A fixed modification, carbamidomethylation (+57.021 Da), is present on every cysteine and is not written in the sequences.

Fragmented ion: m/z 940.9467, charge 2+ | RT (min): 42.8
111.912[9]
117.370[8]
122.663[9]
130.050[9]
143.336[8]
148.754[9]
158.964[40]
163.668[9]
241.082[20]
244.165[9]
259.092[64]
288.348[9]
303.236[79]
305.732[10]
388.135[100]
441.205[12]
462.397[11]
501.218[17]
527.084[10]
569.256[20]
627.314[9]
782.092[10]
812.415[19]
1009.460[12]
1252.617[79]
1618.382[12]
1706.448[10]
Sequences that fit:
1) [+42.0106]-SEELQPNQTPVQEDPK: 90%
PTMs: acetylation on the N-terminus
Chemical formula: C79H125N21O32
Theoretical neutral mass: 1879.8800 Da
Mass error: -0.6 ppm
Explained intensity: 57%
Backbone bonds with an ion: 7 of 15
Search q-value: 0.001
From protein: High light-inducible protein HliD (hliD, P72932)
Taxon: Synechocystis sp.
Order taken from the database: P6-T9, P10-D14, P15-K16
Explained peaks: 388.135: b(3) | 1252.617: y(11) | 259.092: b(2) | 569.256: internal PVQED | 241.082: b(2)-H2O | 812.415: y(7) | 501.218: b(4) | 441.205: internal PNQT | 130.050: b(1) | 244.165: y(2)

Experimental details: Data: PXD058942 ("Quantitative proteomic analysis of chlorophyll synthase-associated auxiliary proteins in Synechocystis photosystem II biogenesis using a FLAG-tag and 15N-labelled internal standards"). The sample is from Synechocystis sp. PCC 6803. The study examines how chlorophyll synthase (ChlG) associates with Ycf39 and the high-light-inducible proteins HliC and HliD during photosystem II biogenesis in Synechocystis. FLAG-tagged ChlG complexes were pulled down from thylakoid membranes and quantified by mass spectrometry against 15N-labelled artificial protein standards. The deposited runs are two replicate pulldowns from the HliC knock-out strain after a shift to high light. Sample conditions: strain: FLAG-ChlG/ΔchlG/ΔhliC; genotype: FLAG-tagged ChlG, chlG deletion, hliC knockout; material: thylakoid membranes; treatment: high light (300 µmol photons m-2 s-1); time: 2 h high light; medium: BG11; extract: anti-FLAG pulldown of FLAG-ChlG complexes. The proteins were cleaved with trypsin. Data acquired on Q Exactive HF.